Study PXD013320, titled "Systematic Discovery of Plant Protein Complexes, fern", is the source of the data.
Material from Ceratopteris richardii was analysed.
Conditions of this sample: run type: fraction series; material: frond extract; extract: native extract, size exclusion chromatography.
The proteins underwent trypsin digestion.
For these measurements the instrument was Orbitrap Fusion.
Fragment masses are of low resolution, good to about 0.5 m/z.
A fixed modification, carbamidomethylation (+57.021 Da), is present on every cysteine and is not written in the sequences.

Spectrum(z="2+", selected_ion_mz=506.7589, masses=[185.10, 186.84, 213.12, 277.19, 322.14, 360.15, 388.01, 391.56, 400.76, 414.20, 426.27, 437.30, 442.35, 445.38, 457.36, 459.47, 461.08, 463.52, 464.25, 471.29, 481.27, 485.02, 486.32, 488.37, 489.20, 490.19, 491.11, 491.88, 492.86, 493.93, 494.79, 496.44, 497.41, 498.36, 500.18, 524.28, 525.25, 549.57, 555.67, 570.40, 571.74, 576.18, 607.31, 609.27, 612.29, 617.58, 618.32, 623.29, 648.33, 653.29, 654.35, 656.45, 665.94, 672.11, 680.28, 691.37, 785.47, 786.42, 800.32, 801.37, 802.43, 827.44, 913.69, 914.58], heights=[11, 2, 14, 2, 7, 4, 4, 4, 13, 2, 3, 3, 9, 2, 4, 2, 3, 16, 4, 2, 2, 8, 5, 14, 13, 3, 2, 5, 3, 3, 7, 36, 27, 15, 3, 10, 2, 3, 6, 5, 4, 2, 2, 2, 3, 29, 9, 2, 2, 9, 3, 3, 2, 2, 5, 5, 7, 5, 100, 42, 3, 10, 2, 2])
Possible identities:
1) VIFESDFR, near certain, 99%
Mods: none; Calculated mass: 1011.5025 Da; Precursor mass error: +0.7 ppm; Protein: AB hydrolase-1 domain-containing protein (KP509_28G021700, A0A8T2RCT7); Position in protein: 193-200; Stretches of unproven order: V1-I2, F7-R8
Explained peaks: 322.14 y2 | 437.30 y3 | 524.28 y4 | 653.29 y5 | 800.32 y6 | 400.76 y6^2 | 213.12 b2 | 360.15 b3 | 576.18 b5 | 691.37 b6 | 471.29 b4-18 | 185.10 a2 | 525.25 y4 iso1 | 654.35 y5 iso1 | 801.37 y6 iso1